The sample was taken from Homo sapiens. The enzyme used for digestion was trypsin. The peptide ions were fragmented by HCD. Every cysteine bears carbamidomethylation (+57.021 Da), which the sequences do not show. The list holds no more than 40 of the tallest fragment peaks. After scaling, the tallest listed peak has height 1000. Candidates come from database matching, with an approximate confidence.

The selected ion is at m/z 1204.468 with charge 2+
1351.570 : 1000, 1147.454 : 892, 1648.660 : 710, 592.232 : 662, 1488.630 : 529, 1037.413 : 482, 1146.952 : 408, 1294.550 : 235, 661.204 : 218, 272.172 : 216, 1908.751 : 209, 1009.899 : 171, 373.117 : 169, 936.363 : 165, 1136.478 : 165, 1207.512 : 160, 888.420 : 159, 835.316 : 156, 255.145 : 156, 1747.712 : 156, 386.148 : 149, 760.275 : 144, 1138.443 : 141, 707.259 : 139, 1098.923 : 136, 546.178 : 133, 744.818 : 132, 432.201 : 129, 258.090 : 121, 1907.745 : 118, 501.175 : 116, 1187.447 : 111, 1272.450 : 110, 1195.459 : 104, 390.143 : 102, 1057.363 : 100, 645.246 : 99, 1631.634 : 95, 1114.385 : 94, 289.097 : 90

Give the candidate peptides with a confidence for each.
DPCQCVCHGSAVTTQDCCPR [99%]

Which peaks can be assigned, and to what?
1351.570 (y12) | 1147.454 (y19++ iso1) | 1648.660 (y14) | 592.232 (y4) | 1488.630 (y13) | 1037.413 (y8) | 1146.952 (y19++) | 1294.550 (y11) | 661.204 (b5) | 272.172 (y2) | 1908.751 (y16 iso1) | 1009.899 (y17-NH3++) | 373.117 (b3) | 936.363 (y7) | 1136.478 (y9) | 1207.512 (y10) | 835.316 (y6) | 255.145 (y2-NH3) | 1747.712 (y15) | 386.148 (int PCQ) | 760.275 (b6) | 1138.443 (y19-NH3++) | 707.259 (y5) | 546.178 (int PCQC) | 744.818 (y13++) | 432.201 (y3) | 258.090 (int PC) | 1907.745 (y16) | 501.175 (b4) | 1272.450 (b11) | 1195.459 (precursor-H2O++) | 1057.363 (b8) | 645.246 (int PCQCV) | 1631.634 (y14-NH3) | 1114.385 (b9) | 289.097 (int CQ)

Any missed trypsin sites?
Missed cleavages: none.

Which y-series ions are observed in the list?
y2, y3, y4, y5, y6, y7, y8, y9, y10, y11, y12, y13, y14, y15, y16 and y19.

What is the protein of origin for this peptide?
Perforin-1 (PRF1, P14222), residues 391 to 410.

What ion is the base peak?
The peak at m/z 1351.570 belongs to y12, i.e. the last 12 residues (GSAVTTQDCCPR), charge 1+.